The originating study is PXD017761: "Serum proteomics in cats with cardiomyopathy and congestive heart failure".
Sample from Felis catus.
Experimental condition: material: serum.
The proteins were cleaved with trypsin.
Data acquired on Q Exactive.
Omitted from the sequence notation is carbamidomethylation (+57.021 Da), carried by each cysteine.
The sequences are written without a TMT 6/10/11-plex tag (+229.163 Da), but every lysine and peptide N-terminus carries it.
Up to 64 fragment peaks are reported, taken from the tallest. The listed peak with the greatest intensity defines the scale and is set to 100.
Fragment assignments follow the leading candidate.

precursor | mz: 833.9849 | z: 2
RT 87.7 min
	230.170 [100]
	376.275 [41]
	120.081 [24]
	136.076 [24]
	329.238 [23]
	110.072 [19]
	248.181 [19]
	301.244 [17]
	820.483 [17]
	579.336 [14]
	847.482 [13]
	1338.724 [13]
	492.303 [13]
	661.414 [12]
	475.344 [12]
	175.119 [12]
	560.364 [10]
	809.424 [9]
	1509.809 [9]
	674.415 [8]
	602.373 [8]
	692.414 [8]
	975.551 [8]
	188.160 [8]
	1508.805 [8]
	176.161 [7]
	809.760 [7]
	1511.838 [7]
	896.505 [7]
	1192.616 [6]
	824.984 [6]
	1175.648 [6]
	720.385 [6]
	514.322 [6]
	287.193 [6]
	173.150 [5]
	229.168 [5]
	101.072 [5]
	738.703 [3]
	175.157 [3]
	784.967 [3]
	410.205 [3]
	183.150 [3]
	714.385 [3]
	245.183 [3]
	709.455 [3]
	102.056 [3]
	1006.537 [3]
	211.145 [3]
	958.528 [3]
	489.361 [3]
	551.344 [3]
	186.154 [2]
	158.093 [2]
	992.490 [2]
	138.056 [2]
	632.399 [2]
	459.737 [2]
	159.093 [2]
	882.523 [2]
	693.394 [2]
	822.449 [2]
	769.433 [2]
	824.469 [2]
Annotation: 376.28 y1 +K; 475.34 y2 +V; 661.41 y4 +GE; 847.48 y5 +W; 975.55 y6 +Q; 1175.65 y8 +SL; 1338.72 y9 +Y; 329.24 b1 +V; 492.30 b2 +Y; 579.34 b3 +S; 692.41 b4 +L; 820.48 b5 +Q; 1006.54 b6 +W; 1192.62 b8 +GE; 958.53 y6-NH3; 674.42 b4-H2O; 301.24 a1; 551.34 a3; 824.98 parent-H2O++; 101.07 immonium Q; 102.06 immonium E; 136.08 immonium Y; 159.09 immonium W; 230.17 whole tag
Peptide: VYSLQWGEVK
Confidence in the match: 99%
Other contenders: none found
Modifications: only the fixed ones
Chemical formula: C73[13C]8H125N15[15N]2O20
Monoisotopic mass: 1665.9496 Da
Precursor mass error: +3.4 ppm
Bond coverage: 8 of 9
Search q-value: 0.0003
Protein match: Acrosin (CFI, A0ABI7ZBP8)
Residues: 561-570
Protein's organism: Felis catus
Order not shown by the fragments: G7-E8